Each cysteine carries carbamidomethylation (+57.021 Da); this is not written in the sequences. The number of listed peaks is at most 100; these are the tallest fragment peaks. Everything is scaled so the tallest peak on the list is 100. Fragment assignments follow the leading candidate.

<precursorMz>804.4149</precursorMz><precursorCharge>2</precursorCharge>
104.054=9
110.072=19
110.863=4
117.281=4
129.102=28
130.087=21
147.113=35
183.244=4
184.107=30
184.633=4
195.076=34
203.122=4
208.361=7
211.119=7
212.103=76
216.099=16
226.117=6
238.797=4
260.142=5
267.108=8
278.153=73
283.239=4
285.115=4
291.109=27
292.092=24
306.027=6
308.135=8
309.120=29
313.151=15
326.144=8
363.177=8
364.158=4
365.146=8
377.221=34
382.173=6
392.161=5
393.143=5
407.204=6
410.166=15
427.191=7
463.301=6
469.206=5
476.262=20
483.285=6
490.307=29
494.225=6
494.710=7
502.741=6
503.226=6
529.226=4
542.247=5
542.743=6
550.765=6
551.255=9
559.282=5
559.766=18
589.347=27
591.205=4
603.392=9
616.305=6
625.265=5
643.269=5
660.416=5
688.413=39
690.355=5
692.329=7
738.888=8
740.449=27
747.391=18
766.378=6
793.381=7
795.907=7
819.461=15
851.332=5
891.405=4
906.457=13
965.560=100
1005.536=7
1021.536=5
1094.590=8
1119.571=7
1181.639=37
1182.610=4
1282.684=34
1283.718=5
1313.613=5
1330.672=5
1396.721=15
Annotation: y1 +K 147.11, y2 +M 278.15, y3 +V 377.22, y4 +L 490.31, y5 +L 603.39, y6 +H 740.45, y8 +PQ 965.56, y8^2+ 483.29, y9 +E 1094.59, y10 +S 1181.64, y11 +T 1282.68, y12 +N 1396.72, y13^2+ +P 747.39, b2 +NP 212.10, b3 +N 326.14, b4 +T 427.19, b6 +SE 643.27, b9^2+ +PQH 503.23, b10^2+ +L 559.77, b11^2+ +L 616.31, b12 +V 1330.67, y1-18 129.10, y1-17 130.09, y2-18 260.14, y12-17^2+ 690.36, y13-17^2+ 738.89, b2-17 195.08, b3-18 308.14, b3-17 309.12, b4-17 410.17, b6-18 625.27, b9-18^2+ 494.23, b9-17^2+ 494.71, b10-18^2+ 550.77, b10-17^2+ 551.26, a2 184.11, p-17^2+ 795.91, int NT 216.10, int PQ 226.12, int PNT 313.15, int PQH 363.18, int HLLV 463.30, int PQHL 476.26, int PNTSE 529.23, int PQHLL 589.35, int PQHLLV 688.41, immonium M 104.05, immonium H 110.07
Proposed peptide: NPNTSEPQHLLVMK, confident, 99%
Chemical formula: C69H114N20O22S
Theoretical neutral mass: 1606.8137 Da
Matched intensity: 78%
Source protein: Sodium/potassium-transporting ATPase subunit alpha-1 (ATP1A1, P05023)
Observed mass: 1606.815 Da
Residues whose order the peaks leave open: P7-Q8

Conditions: Source species: Homo sapiens. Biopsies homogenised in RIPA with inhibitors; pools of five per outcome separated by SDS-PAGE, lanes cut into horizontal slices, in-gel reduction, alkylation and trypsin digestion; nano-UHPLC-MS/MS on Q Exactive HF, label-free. Conditions of this sample: run type: fraction series; material: kidney cortex biopsy, pooled; fraction: gel slice 08. Digestion enzyme: trypsin. The peptides were measured on Q Exactive HF.